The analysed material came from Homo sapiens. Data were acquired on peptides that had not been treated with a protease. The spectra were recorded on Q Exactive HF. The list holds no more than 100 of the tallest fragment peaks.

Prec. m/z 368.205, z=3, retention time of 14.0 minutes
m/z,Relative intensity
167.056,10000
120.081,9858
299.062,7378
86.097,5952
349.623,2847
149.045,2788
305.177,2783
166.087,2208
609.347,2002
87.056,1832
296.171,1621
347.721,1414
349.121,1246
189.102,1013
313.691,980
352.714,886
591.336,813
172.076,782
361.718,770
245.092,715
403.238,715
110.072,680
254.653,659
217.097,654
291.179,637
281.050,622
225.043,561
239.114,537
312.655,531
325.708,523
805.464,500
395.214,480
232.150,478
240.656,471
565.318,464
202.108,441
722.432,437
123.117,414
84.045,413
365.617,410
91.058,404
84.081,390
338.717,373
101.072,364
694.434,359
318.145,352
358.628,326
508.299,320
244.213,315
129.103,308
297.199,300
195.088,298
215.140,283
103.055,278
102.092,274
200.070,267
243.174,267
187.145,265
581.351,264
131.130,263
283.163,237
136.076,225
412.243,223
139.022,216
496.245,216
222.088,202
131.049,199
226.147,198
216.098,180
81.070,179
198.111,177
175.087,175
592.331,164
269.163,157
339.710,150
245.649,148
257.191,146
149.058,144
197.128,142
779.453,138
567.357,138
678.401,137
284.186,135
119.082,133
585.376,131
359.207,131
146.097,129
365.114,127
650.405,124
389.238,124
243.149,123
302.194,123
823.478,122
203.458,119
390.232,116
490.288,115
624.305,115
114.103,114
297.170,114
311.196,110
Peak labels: {"y1": 166.087, "b2": 239.114, "b3": 395.214, "b3++": 198.111, "b4": 508.299, "b4++": 254.653, "b5": 609.347, "b5++": 305.177, "b6": 722.432, "b6++": 361.718, "b7": 823.478, "b7++": 412.243, "b4-H2O": 490.288, "b4-H2O++": 245.649, "b5-H2O": 591.336, "b5-H2O++": 296.171, "b6-H2O++": 352.714, "b7-H2O": 805.464, "b7-H2O++": 403.238, "a5": 581.351, "a6": 694.434, "int. IT-CO": 187.145, "int. IT-H2O": 197.128, "int. IT": 215.140, "int. TN": 216.098, "imm L/I": 86.097, "imm N": 87.056, "imm H": 110.072, "imm F": 120.081}
Likeliest peptide: THRITITNF
Estimated confidence: 0.99
Modified residues: none; Formula: C49H79N15O14; Share of listed intensity explained: 44%; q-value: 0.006; From protein: Serine/threonine-protein kinase 40 (STK40, Q8N2I9); Location: 209-217; Observed mass: 1101.593 Da; Order not fixed by the main ion series: T1-H2